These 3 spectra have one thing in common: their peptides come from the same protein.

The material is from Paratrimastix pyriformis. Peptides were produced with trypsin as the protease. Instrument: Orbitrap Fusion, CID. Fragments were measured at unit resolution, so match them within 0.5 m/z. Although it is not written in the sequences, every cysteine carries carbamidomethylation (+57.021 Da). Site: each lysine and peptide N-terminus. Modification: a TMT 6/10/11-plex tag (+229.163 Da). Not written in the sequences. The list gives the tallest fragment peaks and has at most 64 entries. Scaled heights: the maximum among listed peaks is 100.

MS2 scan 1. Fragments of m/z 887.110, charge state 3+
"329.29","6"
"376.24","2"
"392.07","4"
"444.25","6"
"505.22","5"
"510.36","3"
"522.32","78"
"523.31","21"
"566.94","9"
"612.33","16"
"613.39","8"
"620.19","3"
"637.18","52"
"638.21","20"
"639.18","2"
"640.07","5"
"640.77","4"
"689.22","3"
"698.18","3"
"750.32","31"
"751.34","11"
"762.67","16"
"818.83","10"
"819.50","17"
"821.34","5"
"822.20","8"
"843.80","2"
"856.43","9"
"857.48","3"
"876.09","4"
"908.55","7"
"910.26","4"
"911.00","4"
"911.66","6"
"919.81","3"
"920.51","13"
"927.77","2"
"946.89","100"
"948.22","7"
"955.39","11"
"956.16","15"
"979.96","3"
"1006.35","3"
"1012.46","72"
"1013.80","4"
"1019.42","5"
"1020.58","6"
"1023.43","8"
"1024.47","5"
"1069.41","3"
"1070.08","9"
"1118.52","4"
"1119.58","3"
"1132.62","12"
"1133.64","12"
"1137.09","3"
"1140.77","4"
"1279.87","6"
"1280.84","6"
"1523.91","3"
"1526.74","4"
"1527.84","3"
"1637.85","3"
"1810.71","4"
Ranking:
1) VDPAPFYLFDEIDSALDPSYR [0.99]
Fragment ions:
"329.29","6" "b1"
"376.24","2" "?"
"392.07","4" "?"
"444.25","6" "b2"
"505.22","5" "y4-17"
"510.36","3" "?"
"522.32","78" "y4"
"523.31","21" "?"
"566.94","9" "b8^2+"
"612.33","16" "b4"
"613.39","8" "b4 13C"
"620.19","3" "y5-17"
"637.18","52" "y5"
"638.21","20" "y5 13C"
"639.18","2" "?"
"640.07","5" "?"
"640.77","4" "?"
"689.22","3" "?"
"698.18","3" "?"
"750.32","31" "y6"
"751.34","11" "y6 13C"
"762.67","16" "b11^2+"
"818.83","10" "b12^2+"
"819.50","17" "?"
"821.34","5" "y7"
"822.20","8" "?"
"843.80","2" "?"
"856.43","9" "b6"
"857.48","3" "b6 13C"
"876.09","4" "?"
"908.55","7" "y8"
"910.26","4" "?"
"911.00","4" "b14-18^2+"
"911.66","6" "?"
"919.81","3" "?"
"920.51","13" "?"
"927.77","2" "?"
"946.89","100" "b15-18^2+"
"948.22","7" "?"
"955.39","11" "b15^2+"
"956.16","15" "?"
"979.96","3" "?"
"1006.35","3" "y9-17"
"1012.46","72" "b16^2+"
"1013.80","4" "?"
"1019.42","5" "b7"
"1020.58","6" "?"
"1023.43","8" "y9"
"1024.47","5" "?"
"1069.41","3" "b17^2+"
"1070.08","9" "?"
"1118.52","4" "?"
"1119.58","3" "?"
"1132.62","12" "b8"
"1133.64","12" "?"
"1137.09","3" "?"
"1140.77","4" "?"
"1279.87","6" "?"
"1280.84","6" "?"
"1523.91","3" "?"
"1526.74","4" "?"
"1527.84","3" "?"
"1637.85","3" "?"
"1810.71","4" "?"

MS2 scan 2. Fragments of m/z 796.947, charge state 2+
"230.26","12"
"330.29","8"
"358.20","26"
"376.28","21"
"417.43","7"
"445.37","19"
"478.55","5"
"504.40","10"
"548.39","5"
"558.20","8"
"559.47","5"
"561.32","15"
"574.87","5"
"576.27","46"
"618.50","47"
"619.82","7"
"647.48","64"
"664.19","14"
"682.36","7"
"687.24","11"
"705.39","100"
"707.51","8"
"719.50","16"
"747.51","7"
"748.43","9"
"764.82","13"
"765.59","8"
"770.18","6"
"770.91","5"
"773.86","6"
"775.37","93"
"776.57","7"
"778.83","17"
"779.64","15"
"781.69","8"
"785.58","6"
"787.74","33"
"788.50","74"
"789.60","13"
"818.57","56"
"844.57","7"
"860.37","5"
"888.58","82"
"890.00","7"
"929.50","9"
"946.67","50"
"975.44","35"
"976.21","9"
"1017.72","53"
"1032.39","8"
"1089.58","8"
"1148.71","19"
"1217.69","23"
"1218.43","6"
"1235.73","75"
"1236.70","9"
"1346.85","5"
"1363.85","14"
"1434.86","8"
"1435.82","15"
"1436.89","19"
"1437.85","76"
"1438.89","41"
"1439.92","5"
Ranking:
1) QSMAQLSGGQK [0.99]
Fragment ions:
"230.26","12" "?"
"330.29","8" "a1"
"358.20","26" "b1"
"376.28","21" "y1"
"417.43","7" "a2"
"445.37","19" "b2"
"478.55","5" "?"
"504.40","10" "y2"
"548.39","5" "a3"
"558.20","8" "b3-18"
"559.47","5" "b3-17"
"561.32","15" "y3"
"574.87","5" "y9^2+"
"576.27","46" "b3"
"618.50","47" "y4"
"619.82","7" "?"
"647.48","64" "b4"
"664.19","14" "?"
"682.36","7" "?"
"687.24","11" "?"
"705.39","100" "y5"
"707.51","8" "?"
"719.50","16" "?"
"747.51","7" "a5"
"748.43","9" "?"
"764.82","13" "?"
"765.59","8" "?"
"770.18","6" "?"
"770.91","5" "?"
"773.86","6" "?"
"775.37","93" "b5"
"776.57","7" "?"
"778.83","17" "?"
"779.64","15" "?"
"781.69","8" "?"
"785.58","6" "?"
"787.74","33" "parent-18^2+"
"788.50","74" "?"
"789.60","13" "?"
"818.57","56" "y6"
"844.57","7" "?"
"860.37","5" "?"
"888.58","82" "b6"
"890.00","7" "?"
"929.50","9" "y7-17"
"946.67","50" "y7"
"975.44","35" "b7"
"976.21","9" "?"
"1017.72","53" "y8"
"1032.39","8" "b8"
"1089.58","8" "b9"
"1148.71","19" "y9"
"1217.69","23" "b10"
"1218.43","6" "?"
"1235.73","75" "y10"
"1236.70","9" "y10 13C"
"1346.85","5" "?"
"1363.85","14" "?"
"1434.86","8" "?"
"1435.82","15" "?"
"1436.89","19" "?"
"1437.85","76" "?"
"1438.89","41" "?"
"1439.92","5" "?"

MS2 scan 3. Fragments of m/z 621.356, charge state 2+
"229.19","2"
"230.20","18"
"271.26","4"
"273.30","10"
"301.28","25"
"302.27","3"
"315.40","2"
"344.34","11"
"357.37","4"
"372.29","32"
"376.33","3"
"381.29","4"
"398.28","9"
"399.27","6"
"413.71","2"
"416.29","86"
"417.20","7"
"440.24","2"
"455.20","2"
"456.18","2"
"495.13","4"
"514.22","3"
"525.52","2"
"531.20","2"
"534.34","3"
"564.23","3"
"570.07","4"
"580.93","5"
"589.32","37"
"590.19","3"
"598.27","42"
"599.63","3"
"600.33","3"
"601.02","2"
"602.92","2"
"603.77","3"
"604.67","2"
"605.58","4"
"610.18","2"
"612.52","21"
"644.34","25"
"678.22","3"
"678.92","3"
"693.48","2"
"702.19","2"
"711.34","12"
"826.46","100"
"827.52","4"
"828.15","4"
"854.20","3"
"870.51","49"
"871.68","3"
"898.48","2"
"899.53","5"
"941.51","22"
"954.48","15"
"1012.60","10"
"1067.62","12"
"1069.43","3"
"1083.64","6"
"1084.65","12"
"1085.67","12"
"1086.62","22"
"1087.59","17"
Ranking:
1) AAPELDQLR [0.99]
Fragment ions:
"229.19","2" "?"
"230.20","18" "?"
"271.26","4" "y2-17"
"273.30","10" "a1"
"301.28","25" "b1"
"302.27","3" "?"
"315.40","2" "?"
"344.34","11" "a2"
"357.37","4" "?"
"372.29","32" "b2"
"376.33","3" "?"
"381.29","4" "?"
"398.28","9" "y3-18"
"399.27","6" "?"
"413.71","2" "?"
"416.29","86" "y3"
"417.20","7" "y3 13C"
"440.24","2" "?"
"455.20","2" "?"
"456.18","2" "?"
"495.13","4" "?"
"514.22","3" "y4-17"
"525.52","2" "?"
"531.20","2" "y4"
"534.34","3" "?"
"564.23","3" "?"
"570.07","4" "?"
"580.93","5" "?"
"589.32","37" "?"
"590.19","3" "?"
"598.27","42" "b4"
"599.63","3" "?"
"600.33","3" "?"
"601.02","2" "?"
"602.92","2" "?"
"603.77","3" "?"
"604.67","2" "?"
"605.58","4" "?"
"610.18","2" "?"
"612.52","21" "parent-18^2+"
"644.34","25" "y5"
"678.22","3" "?"
"678.92","3" "?"
"693.48","2" "b5-18"
"702.19","2" "?"
"711.34","12" "b5"
"826.46","100" "b6"
"827.52","4" "b6 13C"
"828.15","4" "?"
"854.20","3" "?"
"870.51","49" "y7"
"871.68","3" "y7 13C"
"898.48","2" "?"
"899.53","5" "?"
"941.51","22" "y8"
"954.48","15" "b7"
"1012.60","10" "?"
"1067.62","12" "b8"
"1069.43","3" "?"
"1083.64","6" "?"
"1084.65","12" "?"
"1085.67","12" "?"
"1086.62","22" "?"
"1087.59","17" "?"

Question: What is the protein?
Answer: Structural maintenance of chromosomes protein (PAPYR_1950, A0ABQ8UV10).

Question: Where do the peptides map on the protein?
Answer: AAPELDQLR (484-492), QSMAQLSGGQK (1261-1271), VDPAPFYLFDEIDSALDPSYR (1273-1293).

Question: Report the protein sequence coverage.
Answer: Residues covered: 41; residues in the protein: 1380; coverage: 3%.